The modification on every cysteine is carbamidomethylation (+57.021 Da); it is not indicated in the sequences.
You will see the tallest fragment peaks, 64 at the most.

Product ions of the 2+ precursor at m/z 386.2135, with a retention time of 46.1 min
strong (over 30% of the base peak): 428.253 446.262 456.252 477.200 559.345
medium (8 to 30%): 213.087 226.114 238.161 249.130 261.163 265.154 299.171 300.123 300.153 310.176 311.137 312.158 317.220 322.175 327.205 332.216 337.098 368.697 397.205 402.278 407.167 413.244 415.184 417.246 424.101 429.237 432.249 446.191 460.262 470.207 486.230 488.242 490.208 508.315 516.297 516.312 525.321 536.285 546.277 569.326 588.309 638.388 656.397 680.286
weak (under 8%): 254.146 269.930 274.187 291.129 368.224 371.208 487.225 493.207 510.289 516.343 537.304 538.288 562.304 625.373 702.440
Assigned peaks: 317.220 is y3 +GLK, 446.262 is y4 +E, 559.345 is y5 +I, 656.397 is y6 +P, 213.087 is b2 +DP, 428.253 is y4-H2O, 429.237 is y4-NH3, 638.388 is y6-H2O, 510.289 is int. PIEGL
Candidate: DPIEGLK
Estimated probability: 95%
Mods: none | Elemental formula: C34H58N8O12 | Theoretical neutral mass: 770.4174 Da | Error: -6.4 ppm | Bonds covered: 4 of 6 | Source protein: Pyruvate dehydrogenase E1 component subunit alpha, mitochondrial (pda1, Q10489) | Taxon: Schizosaccharomyces pombe | Order not shown by the fragments: G5-K7

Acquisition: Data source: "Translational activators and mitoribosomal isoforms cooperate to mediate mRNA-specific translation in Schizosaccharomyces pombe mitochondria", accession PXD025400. Sample species: Schizosaccharomyces pombe 927. The study identifies translational activators (Cbp7, Cbp8) and partners controlling Cytb and Cox1 synthesis in fission yeast mitochondria. cMyc-tagged Cbp7, Mrh5 and Ppr4 were immunoprecipitated from mitochondrial extracts, with an untagged wild type as control, and co-purifying proteins were identified by LC-MS/MS. The protease here was trypsin. The mass spectrometer used for acquisition was timsTOF Pro.